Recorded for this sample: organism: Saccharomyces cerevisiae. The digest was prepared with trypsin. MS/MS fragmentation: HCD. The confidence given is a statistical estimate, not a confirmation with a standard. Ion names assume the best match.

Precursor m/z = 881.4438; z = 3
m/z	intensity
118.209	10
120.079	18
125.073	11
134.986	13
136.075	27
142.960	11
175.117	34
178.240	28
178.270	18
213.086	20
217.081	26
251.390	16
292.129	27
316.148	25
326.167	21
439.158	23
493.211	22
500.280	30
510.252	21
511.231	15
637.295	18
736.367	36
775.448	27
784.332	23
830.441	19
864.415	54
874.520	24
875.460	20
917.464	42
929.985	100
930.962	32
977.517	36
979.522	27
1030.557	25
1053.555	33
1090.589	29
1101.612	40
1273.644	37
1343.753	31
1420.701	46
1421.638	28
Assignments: y1 = 175.117, y4 = 500.280, y7 = 830.441, y8 = 917.464, y9 = 1030.557, y12 = 1273.644, y13 = 1420.701, y17^2+ = 929.985, y18^2+ = 979.522, b3 = 292.129, b4 = 439.158, imm(F) = 120.079, imm(Y) = 136.075
Leading candidate: AGYM(ox)VFVPDILFGDAISSDKPIDR [0.90]
Mods: oxidation on M4
Formula: C120H184N28O37S
Error: -0.1 ppm
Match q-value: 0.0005
Measured neutral mass: 2641.310 Da
Termini: one end was not made by the enzyme